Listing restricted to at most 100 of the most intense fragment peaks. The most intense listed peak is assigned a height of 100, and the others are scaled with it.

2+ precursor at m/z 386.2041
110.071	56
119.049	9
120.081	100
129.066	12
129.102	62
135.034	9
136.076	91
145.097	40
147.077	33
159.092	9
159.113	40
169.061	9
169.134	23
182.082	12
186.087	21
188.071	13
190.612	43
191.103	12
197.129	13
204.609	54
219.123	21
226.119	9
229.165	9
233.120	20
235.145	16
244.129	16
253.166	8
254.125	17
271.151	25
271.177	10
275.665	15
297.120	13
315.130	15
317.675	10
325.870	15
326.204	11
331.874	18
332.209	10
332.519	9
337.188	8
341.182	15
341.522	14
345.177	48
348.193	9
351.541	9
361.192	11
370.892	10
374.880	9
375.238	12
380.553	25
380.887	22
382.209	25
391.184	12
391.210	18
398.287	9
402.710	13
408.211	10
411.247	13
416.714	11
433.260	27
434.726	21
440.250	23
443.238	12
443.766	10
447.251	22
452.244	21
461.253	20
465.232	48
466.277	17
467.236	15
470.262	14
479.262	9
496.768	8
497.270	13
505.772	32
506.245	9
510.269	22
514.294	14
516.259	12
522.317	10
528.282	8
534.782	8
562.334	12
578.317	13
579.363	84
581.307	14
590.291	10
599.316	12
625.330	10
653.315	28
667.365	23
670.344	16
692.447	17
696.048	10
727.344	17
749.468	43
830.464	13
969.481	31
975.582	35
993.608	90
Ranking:
1. TAAPVGQGA (confidence 90%)
Theoretical neutral mass: 770.3923 Da | Backbone bonds with an ion: 6 of 8 | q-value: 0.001 | Observed mass: 770.394 Da
Ion assignments: [(129.066, "y2-H2O"), (145.097, "a2"), (147.077, "y2"), (226.119, "b3-H2O"), (244.129, "b3"), (315.130, "y4-NH3"), (341.182, "b4"), (440.250, "b5"), (479.262, "b6-H2O"), (497.270, "b6"), (528.282, "y6"), (599.316, "y7"), (625.330, "b7")]
Probable second peptide in the scan: NRHGLIRKY/3 at m/z 386.23, with y1 182.082, b2 271.151, b3 408.211, b4 465.232, y3 466.277, b5 578.317, y4 579.363, y5 692.447, y6 749.468

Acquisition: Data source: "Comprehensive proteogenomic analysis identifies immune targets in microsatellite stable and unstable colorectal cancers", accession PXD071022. Organism of origin: Homo sapiens. The sample: material: primary tumor tissue (colon); clinical group: colorectal adenocarcinoma; extract: HLA class I peptides (W6/32 immunoprecipitation). The peptides were measured without protease digestion. Instrument for these spectra: Orbitrap Ascend.